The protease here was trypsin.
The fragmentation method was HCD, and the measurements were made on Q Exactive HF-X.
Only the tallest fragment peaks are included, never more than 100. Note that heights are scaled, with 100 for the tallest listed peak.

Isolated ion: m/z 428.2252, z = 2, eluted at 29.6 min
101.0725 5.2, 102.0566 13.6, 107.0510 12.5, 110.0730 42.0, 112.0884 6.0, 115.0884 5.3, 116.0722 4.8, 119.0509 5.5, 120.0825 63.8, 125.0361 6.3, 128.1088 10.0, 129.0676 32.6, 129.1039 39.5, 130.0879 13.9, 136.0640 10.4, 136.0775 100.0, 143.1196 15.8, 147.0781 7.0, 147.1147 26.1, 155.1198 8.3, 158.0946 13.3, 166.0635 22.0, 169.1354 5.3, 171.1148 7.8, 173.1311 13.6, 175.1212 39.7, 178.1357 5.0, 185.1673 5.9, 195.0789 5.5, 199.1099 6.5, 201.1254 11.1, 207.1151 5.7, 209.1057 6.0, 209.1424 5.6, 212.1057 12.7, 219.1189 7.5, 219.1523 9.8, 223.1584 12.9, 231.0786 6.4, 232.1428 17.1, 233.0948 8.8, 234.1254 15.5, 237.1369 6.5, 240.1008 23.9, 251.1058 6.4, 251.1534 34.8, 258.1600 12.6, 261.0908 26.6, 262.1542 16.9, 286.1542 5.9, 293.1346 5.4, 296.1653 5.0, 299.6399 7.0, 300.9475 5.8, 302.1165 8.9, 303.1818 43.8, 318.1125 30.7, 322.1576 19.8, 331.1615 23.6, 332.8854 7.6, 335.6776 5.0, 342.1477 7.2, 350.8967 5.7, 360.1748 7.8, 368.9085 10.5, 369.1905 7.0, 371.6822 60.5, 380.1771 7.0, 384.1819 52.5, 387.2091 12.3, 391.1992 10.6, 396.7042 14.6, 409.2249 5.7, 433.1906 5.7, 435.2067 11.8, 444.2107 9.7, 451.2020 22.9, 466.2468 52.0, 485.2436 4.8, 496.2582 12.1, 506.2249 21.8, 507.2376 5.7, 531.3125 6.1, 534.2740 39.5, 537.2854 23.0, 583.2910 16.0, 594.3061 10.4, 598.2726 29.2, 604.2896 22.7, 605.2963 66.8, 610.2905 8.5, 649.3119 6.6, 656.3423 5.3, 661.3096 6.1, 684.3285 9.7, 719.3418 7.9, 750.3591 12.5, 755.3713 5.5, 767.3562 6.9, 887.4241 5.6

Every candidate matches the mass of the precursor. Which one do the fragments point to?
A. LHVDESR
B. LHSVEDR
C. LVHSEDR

A. Matched b and y ions stand at 7 for A, 4 for B and 3 for C.

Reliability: 99%
Peak annotations: 605.2963 is y5 | 371.6822 is y6^2+ | 110.0730 is H immonium | 175.1212 is y1 | 251.1534 is b2 | 506.2249 is y4 | 262.1542 is y2 | 102.0566 is E immonium | 158.0946 is y1-NH3 | 223.1584 is a2 | 391.1992 is y3 | 112.0884 is R-NH3 immonium